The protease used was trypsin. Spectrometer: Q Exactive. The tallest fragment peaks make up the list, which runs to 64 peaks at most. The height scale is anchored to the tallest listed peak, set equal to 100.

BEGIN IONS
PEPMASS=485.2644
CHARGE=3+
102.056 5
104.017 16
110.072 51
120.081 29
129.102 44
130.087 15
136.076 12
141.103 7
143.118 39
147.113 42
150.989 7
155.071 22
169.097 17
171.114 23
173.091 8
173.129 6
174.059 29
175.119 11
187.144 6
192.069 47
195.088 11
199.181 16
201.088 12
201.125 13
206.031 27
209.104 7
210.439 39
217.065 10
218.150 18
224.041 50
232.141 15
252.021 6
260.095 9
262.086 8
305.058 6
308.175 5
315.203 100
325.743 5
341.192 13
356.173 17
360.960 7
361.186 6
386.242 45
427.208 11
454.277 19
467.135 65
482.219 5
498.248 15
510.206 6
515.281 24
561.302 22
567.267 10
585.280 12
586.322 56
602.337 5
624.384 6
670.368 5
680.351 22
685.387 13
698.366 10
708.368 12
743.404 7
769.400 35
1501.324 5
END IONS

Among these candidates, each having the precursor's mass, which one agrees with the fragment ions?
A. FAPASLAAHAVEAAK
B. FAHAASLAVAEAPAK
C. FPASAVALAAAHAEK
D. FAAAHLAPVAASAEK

FAHAASLAVAEAPAK, option B.

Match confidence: very strong, 99%
Explained peaks: y1 at 147.113; y2 at 218.150; y3 at 315.203; y4 at 386.242; y5 at 515.281; y6 at 586.322; y7 at 685.387; b3 at 356.173; b4 at 427.208; b5 at 498.248; b6 at 585.280; b7 at 698.366; b8 at 769.400; y1-H2O at 129.102; y1-NH3 at 130.087; y2-NH3 at 201.125; b6-H2O at 567.267; b7-H2O at 680.351; a7 at 670.368; AP-CO internal at 141.103; AV-CO internal at 143.118; AP internal at 169.097; AV internal at 171.114; AE-CO internal at 173.091; AE internal at 201.088; AH internal at 209.104; imm(E) at 102.056; imm(H) at 110.072; imm(F) at 120.081